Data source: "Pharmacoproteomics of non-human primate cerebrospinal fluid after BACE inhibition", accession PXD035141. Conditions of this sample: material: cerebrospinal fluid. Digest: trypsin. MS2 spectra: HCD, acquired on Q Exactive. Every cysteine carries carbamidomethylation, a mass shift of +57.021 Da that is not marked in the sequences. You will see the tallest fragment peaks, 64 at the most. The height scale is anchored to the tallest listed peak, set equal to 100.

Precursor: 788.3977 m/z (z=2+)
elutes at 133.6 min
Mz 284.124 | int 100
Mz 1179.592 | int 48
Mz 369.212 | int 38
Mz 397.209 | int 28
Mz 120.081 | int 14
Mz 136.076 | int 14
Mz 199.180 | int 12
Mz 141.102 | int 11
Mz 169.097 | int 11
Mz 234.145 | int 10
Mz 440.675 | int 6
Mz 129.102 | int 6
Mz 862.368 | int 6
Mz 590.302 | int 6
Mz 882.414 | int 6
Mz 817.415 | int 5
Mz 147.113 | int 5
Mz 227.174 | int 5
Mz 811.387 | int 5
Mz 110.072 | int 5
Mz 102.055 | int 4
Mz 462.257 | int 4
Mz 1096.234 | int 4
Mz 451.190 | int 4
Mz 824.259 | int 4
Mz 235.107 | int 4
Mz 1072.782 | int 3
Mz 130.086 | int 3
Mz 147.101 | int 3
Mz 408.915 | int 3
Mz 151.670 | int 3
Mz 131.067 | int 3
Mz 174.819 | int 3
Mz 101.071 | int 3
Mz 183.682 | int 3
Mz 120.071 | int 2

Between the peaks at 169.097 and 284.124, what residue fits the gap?
The interval measures 115.027 and matches aspartate (D), residue mass 115.027.

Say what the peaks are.
102.055 [imm E], 129.102 [y1-H2O], 130.086 [y1-NH3], 136.076 [imm Y], 141.102 [a2], 147.113 [y1], 169.097 [b2], 234.145 [y2], 284.124 [b3], 369.212 [a4], 397.209 [b4], 462.257 [y4], 590.302 [y11++], 811.387 [y7], 882.414 [y8], 1179.592 [y11]

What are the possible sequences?
PADLPSLAADYVESK
Confidence in the match: near certain, 99%
Other candidates: n/a

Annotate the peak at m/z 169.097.
Peak at m/z 169.097, assigned b2: the first 2 residues (PA), charge 1+.

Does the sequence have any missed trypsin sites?
No missed cleavages.

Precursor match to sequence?
A theoretical m/z of 788.3987 puts the error at -1.2 ppm.

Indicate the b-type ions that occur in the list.
b2, b3 and b4.